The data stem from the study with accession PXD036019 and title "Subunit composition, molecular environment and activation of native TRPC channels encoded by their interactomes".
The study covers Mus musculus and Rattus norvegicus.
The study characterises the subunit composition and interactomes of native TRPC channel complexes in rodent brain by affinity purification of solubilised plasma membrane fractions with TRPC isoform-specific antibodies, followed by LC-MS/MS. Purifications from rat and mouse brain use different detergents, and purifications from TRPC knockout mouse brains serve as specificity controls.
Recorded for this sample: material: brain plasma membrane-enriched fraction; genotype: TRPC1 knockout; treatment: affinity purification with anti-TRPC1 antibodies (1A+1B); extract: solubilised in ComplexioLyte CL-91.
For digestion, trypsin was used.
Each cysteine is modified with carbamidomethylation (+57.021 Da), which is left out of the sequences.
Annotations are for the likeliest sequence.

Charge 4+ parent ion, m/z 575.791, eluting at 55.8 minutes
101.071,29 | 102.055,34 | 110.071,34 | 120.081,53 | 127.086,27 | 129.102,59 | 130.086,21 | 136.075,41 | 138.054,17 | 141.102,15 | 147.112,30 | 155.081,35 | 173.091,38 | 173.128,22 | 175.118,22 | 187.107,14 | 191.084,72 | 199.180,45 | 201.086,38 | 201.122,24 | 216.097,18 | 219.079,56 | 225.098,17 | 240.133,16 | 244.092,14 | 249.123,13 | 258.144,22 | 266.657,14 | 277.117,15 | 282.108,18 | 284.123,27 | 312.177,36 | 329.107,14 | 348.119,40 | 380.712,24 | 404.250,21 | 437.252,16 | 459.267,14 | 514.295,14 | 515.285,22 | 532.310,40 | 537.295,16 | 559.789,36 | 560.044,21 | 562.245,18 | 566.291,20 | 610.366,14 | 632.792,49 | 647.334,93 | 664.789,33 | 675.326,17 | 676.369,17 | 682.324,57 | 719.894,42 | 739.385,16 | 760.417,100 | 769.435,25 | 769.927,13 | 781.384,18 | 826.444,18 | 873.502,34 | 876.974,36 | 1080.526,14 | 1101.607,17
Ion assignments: y1 +K 147.112; y3 +KE 404.250; y4 +Q 532.310; y4++ 266.657; y5 +D 647.334; y6 +L 760.417; y6++ 380.712; y7 +I 873.502; y7++ 437.252; y9 +EV 1101.607; y12++ +SHL 719.894; y13++ +V 769.435; y15++ +SQ 876.974; b2 +M[Oxidation]A 219.079; b3 +E 348.119; b12++ 664.789; y1-H2O 129.102; y1-NH3 130.086; y2-H2O 258.144; y4-H2O 514.295; y4-NH3 515.285; b2-CH4SO 155.081; b3-CH4SO 284.123; a2 191.084; p-CH4SO++++ 559.789; internal AE-CO 173.091; internal VS 187.107; internal AE 201.086; internal SQ 216.097; internal SH 225.098; internal DQ 244.092; imm(Q) 101.071; imm(E) 102.055; imm(H) 110.071; p-CH4SO++++ isotope 560.044; y13++ isotope 769.927
Top hit: M[Oxidation]AEAESQVSHLEVILDQKEK (confidence 0.99)
Theoretical neutral mass: 2299.1366 Da | Cleavages seen: 13 of 19 | Precursor neutral mass: 2299.135 Da | Residues the ladder does not order: M1-A2, A4-E5, S6-Q7, S9-L11, K18-E19